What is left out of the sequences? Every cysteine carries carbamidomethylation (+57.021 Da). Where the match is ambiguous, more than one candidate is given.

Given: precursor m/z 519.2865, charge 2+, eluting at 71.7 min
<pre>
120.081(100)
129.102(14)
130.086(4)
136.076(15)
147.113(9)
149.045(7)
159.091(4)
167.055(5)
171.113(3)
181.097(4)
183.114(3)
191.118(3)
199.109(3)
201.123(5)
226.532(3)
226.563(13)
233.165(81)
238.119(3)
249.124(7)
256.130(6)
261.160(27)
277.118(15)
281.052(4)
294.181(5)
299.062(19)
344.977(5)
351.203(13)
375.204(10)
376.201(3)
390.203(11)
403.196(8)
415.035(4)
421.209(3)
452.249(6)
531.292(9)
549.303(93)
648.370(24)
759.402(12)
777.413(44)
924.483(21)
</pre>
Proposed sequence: LFEVPTGFK (confidence 99%)
Modifications: none
Formula: C51H76N10O13
Calculated mass: 1036.5593 Da
Precursor error: -0.9 ppm
Matched intensity: 83%
Protein match: Phosphomannomutase (Ferpe_0261, H9UA64)
Interpreted peaks: {"imm. F": 120.081, "y5": 549.303, "a2": 233.165, "y7": 777.413, "b2": 261.160, "y6": 648.370, "y8": 924.483, "int. FE": 277.118, "y1-H2O": 129.102, "y3": 351.203, "y7-H2O": 759.402, "b3": 390.203, "y5-H2O": 531.292, "y1": 147.113, "int. PTGF": 403.196, "int. FE-CO": 249.124, "y4": 452.249, "int. PTG": 256.130, "y2": 294.181, "int. PT-H2O": 181.097, "y1-NH3": 130.086, "int. PT": 199.109, "int. PTG-H2O": 238.119, "int. PT-CO": 171.113}

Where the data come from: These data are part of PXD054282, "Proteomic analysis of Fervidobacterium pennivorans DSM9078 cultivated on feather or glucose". The sample was obtained from Fervidobacterium pennivorans DSM 9078. Proteins were cut into peptides with trypsin. Spectrometer: Orbitrap Exploris 480.